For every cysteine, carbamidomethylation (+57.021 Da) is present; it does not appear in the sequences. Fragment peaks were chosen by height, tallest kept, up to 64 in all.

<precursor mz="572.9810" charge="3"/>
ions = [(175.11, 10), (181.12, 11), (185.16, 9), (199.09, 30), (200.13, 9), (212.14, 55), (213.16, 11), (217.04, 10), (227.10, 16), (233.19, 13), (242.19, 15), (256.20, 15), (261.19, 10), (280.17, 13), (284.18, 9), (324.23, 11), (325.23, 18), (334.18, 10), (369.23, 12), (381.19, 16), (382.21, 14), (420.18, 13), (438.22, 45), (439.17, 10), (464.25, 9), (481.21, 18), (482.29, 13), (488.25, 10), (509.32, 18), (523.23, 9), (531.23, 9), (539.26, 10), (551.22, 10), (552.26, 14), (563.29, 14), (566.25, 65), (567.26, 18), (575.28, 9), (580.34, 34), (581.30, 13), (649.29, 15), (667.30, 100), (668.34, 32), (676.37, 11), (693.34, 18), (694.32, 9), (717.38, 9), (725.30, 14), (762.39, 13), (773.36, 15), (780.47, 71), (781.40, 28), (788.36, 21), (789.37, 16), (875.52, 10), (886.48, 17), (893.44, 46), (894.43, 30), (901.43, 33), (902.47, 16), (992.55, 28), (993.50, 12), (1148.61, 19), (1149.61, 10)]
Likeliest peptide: EDPNIGVVLLTGAGPHK
Certainty: 99%
Modifications: none; Matched intensity: 52%; Cleavages seen: 10 of 16; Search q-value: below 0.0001; From protein: 1,4-dihydroxy-2-naphthoyl-CoA synthase (menB, Q10XC8); Protein positions: 63-79; Measured neutral mass: 1715.921 Da
Ions assigned: 217.04 is a2; 284.18 is y2; 334.18 is y7(2+); 381.19 is y3; 420.18 is y4-18; 438.22 is y4; 439.17 is y4 iso1; 509.32 is y5; 551.22 is b5-18; 566.25 is y6; 567.26 is y6 iso1; 575.28 is y12(2+); 649.29 is y7-18; 667.30 is y7; 668.34 is y7 iso1; 717.38 is b15(2+); 725.30 is b7; 780.47 is y8; 781.40 is y8 iso1; 875.52 is y9-18; 893.44 is y9; 894.43 is y9 iso1; 992.55 is y10; 993.50 is y10 iso1; 1148.61 is y12; 1149.61 is y12 iso1

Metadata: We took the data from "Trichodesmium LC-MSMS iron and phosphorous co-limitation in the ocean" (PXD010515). Sample species: Trichodesmium erythraeum IMS101. Sample details: strain: IMS101. The digestion used trypsin. Mass spectrometer: Orbitrap Fusion. MS2 resolution: low (0.5 m/z tolerance).